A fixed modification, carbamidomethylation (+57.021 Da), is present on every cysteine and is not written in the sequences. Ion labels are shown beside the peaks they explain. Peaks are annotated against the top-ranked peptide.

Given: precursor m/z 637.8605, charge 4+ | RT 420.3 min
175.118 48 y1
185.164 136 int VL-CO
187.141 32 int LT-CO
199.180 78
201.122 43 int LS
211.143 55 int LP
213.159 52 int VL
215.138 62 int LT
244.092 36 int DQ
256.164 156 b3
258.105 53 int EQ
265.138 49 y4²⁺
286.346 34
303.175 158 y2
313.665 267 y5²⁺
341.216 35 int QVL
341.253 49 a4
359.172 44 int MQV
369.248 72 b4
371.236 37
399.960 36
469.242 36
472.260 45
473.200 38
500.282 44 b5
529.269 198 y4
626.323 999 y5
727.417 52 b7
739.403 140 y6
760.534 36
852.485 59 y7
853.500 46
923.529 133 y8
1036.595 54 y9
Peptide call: AALIMQVLSLTDQQIALLPPEQR
Probability correct: 99%
Modified residues: none
Chemical formula: C113H194N30O34S
Bonds covered: 12 of 22
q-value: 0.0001
Neutral mass: 2547.413 Da
Residues the ladder does not order: A1-L3, Q6-V7, L8-Q14, P20-E21

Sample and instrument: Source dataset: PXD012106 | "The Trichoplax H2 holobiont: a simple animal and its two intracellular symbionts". The sample analysed here came from Trichoplax sp. H2. Digestion protease: trypsin. Recorded with HCD fragmentation (instrument: Q Exactive).